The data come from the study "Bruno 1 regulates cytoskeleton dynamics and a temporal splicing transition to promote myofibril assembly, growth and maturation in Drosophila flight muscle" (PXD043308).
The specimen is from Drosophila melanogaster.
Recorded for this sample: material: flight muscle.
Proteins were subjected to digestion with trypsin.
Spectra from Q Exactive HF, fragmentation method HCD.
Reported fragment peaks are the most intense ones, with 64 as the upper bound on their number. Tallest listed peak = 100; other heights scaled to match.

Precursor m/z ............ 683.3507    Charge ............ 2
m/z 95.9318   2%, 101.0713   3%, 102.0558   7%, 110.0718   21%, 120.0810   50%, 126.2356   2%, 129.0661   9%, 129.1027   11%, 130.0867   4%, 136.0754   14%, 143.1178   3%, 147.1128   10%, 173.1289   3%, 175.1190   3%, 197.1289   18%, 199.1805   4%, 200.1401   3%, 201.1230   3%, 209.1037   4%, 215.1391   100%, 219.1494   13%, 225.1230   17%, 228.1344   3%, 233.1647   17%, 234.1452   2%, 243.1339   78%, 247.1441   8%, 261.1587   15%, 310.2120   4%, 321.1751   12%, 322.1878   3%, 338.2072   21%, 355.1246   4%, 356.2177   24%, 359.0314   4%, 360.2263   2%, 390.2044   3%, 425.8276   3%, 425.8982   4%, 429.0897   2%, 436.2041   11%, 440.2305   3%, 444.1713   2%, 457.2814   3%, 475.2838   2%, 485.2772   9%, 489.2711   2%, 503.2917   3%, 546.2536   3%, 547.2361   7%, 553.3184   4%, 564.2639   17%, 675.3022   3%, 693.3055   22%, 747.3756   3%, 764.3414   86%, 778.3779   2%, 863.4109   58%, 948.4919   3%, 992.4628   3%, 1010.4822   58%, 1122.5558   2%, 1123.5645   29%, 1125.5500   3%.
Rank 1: EIIFVAEQDSSK - firm, 99%
Mods: none
Precursor error: +3.3 ppm
Explained intensity: 82%
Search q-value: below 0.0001
Protein match: Dolichyl-diphosphooligosaccharide--protein glycosyltransferase subunit 2 (OstDelta, Q7K110)
Taxon: Drosophila melanogaster
Observed mass: 1364.687 Da
Order not fixed by the main ion series: E1-I2
Annotation: 215.1391 = a(2) | 764.3414 = y(7) | 243.1339 = b(2) | 1010.4822 = y(9) | 863.4109 = y(8) | 120.0810 = imm F | 1123.5645 = y(10) | 356.2177 = b(3) | 693.3055 = y(6) | 338.2072 = b(3)-H2O | 225.1230 = b(2)-H2O | 233.1647 = internal-IF-CO | 564.2639 = y(5) | 261.1587 = internal-IF | 219.1494 = internal-FV-CO | 321.1751 = y(3) | 129.1027 = y(1)-H2O | 436.2041 = y(4) | 147.1128 = y(1) | 485.2772 = b(4)-H2O | 247.1441 = internal-FV | 547.2361 = y(5)-NH3 | 102.0558 = a(1) | 130.0867 = y(1)-NH3 | 546.2536 = y(5)-H2O | 503.2917 = b(4) | 101.0713 = imm Q | 992.4628 = y(9)-H2O | 234.1452 = y(2) | 360.2263 = internal-IFV | 444.1713 = internal-AEQD